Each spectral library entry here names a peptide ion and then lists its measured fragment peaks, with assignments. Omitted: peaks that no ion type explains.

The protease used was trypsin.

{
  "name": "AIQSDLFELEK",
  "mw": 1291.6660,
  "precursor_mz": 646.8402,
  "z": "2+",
  "mzs": [101.070, 120.081, 129.101, 258.146, 500.269, 518.283, 611.299, 665.350, 778.435, 893.459, 980.493, 1090.543, 1091.528, 1108.551],
  "intensities": [56, 37, 57, 12, 9, 34, 9, 63, 32, 30, 100, 73, 54, 58],
  "annotation": ["Q immonium", "F immonium", "y1-H2O", "y2-H2O", "y4-H2O", "y4", "b6-NH3", "y5", "y6", "y7", "y8", "y9-H2O", "y9-NH3", "y9"]
}
Estimated confidence: 0.99

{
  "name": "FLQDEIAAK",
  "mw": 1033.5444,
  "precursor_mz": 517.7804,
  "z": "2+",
  "mzs": [120.080, 129.102, 147.111, 218.150, 233.165, 242.152, 261.161, 289.187, 358.160, 373.139, 486.218, 531.316, 646.341, 756.390, 757.375, 774.399, 887.484],
  "intensities": [100, 79, 16, 9, 57, 5, 10, 17, 4, 10, 5, 8, 25, 7, 30, 48, 14],
  "annotation": ["F immonium", "y1-H2O", "y1", "y2", "a2", "int(LQ)", "b2", "y3", "int(DEI)", "int(QDE)", "int(LQDE)", "y5", "y6", "y7-H2O", "y7-NH3", "y7", "y8"]
}
Estimated confidence: 0.99